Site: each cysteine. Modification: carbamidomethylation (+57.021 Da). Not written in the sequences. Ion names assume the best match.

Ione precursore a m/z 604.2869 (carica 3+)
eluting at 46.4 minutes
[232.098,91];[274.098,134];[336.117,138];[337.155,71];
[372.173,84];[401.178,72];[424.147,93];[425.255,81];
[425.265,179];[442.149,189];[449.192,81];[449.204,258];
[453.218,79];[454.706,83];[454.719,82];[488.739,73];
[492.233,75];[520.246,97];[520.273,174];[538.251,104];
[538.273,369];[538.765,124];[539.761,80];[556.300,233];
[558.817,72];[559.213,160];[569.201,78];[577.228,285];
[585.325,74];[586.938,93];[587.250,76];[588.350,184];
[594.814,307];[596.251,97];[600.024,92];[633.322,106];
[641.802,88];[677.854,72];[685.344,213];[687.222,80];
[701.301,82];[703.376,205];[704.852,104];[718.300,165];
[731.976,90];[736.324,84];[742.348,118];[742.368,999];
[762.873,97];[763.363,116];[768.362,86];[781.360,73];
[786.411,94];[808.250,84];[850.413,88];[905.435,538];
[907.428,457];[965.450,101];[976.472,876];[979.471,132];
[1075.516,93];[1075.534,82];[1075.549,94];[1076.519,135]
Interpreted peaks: 425.265 y3 +LHR; 556.300 y4 +M; 685.344 y5 +E; 742.368 y6 +G; 905.435 y7 +Y; 453.218 y7++; 976.472 y8 +A; 488.739 y8++; 1075.534 y9 +V; 538.273 y9++; 594.814 y10++ +I; 704.852 y12++ +GY; 736.324 b7; 442.149 b5-H2O; 718.300 b7-H2O; 336.117 internal DGY; 449.204 internal DGYI
Likeliest peptide: EGTDGYIVAYGEMLHR (near certain)
Mods: none | Theoretical neutral mass: 1809.8356 Da | Error: +1.8 ppm | Matched intensity: 48% | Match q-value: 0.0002 | Order taken from the database: E1-D4, G5-Y6, L14-R16

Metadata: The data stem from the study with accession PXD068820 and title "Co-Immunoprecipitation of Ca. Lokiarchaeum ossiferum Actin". The sample was sourced from Candidatus Lokiarchaeum ossiferum. Sample details: material: formaldehyde-crosslinked cell lysate; treatment: anti-Lokiactin antibody pull-down; extract: immunoprecipitation, on-bead digest. The enzyme used for digestion was trypsin. Acquisition was done on timsTOF HT.